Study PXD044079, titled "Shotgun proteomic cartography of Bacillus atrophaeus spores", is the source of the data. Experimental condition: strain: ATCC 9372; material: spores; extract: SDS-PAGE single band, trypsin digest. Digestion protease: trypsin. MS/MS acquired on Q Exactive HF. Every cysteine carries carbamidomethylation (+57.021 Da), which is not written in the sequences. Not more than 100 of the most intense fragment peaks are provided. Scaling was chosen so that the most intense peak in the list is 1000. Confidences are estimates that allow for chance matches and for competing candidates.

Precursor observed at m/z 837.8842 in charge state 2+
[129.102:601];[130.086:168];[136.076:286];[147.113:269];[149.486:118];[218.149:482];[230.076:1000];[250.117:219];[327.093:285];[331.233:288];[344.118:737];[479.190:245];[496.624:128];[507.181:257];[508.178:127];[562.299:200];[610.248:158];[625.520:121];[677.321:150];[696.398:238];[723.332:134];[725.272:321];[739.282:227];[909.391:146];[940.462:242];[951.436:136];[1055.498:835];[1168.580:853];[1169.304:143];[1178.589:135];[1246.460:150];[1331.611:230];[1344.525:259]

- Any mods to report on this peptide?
  No, there is none to report.

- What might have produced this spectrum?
  #1 DNNYLDDEHEVIAK - 0.99

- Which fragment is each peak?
  230.076 is b(2); 1168.580 is y(10); 1055.498 is y(9); 344.118 is b(3); 129.102 is y(1)-H2O; 218.149 is y(2); 331.233 is y(3); 136.076 is immonium Y; 327.093 is b(3)-NH3; 147.113 is y(1); 1344.525 is b(11); 507.181 is b(4); 479.190 is a(4); 940.462 is y(8); 696.398 is y(6); 130.086 is y(1)-NH3